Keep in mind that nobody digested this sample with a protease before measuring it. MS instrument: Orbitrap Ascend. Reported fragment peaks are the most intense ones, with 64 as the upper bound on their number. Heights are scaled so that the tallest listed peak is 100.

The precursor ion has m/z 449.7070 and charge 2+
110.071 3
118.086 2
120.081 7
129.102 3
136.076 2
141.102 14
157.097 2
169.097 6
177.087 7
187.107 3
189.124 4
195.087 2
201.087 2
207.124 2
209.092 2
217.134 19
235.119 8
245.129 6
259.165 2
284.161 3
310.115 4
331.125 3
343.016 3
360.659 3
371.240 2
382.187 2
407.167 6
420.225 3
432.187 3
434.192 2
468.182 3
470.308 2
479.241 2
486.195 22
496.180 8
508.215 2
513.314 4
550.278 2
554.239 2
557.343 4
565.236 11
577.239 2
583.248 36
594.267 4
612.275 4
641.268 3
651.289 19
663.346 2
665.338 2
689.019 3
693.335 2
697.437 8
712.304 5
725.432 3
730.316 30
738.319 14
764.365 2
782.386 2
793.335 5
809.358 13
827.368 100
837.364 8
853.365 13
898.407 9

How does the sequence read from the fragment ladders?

With m/z 449.7070 and charge 2+, the precursor has a neutral mass of 897.399 Da.

With water plus a proton (19.018) as the starting point, the y ladder from the C-terminus reads:
y2 177.087: +158.069 = a gap, perhaps A + S, or G + T
y(n) 486.195: +309.108 = a gap (residues unknown)
y(n) 583.248: +97.053 = P
y(n) 730.316: +147.068 = F
y(n) 827.368: +97.052 = P
The gap from the last y ion to the whole peptide (MH+) is 71.04, which corresponds to A

b series, reading in from the N-terminus, initial value a proton (1.007):
b2 169.097: +168.090 = a gap, perhaps A + P
b(n) 550.278: +381.181 = a gap (residues unknown)
b(n) 809.358: +259.080 = a gap, perhaps M + Q
Between the last b ion and the whole peptide (MH+ - H2O): 71.04 = A

From b 550.278, y 486.195 and the neutral mass: 137.06 = H
From b 550.278, y 177.087 and the neutral mass: 172.05 = a gap, perhaps D + G
From b 809.358, y 177.087 and the neutral mass: 87.03 = S

Together the steps give APFPH{172.05}SA, with each open stretch written as its mass.

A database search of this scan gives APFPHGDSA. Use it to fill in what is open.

172.05 Da is GD, whose residues add up to 172.048.
Whole peptide: calculated 897.398 Da, measured 897.399.

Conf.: 99%
Annotated peaks: y8 at 827.368, y6 at 583.248, y7 at 730.316, y5 at 486.195, int PF-CO at 217.134, int PFPHGD at 651.289, a2 at 141.102, b8 at 809.358, y6-H2O at 565.236, precursor at 898.407, int PH at 235.119, y2 at 177.087, F immonium at 120.081, int PHGD at 407.167, b2 at 169.097, int PF at 245.129, y7-H2O at 712.304, int HGD at 310.115, H immonium at 110.071, y4-H2O at 331.125, y5-H2O at 468.182, int HG at 195.087, int PFPH at 479.241, int PH-CO at 207.124, int FPH at 382.187, b5 at 550.278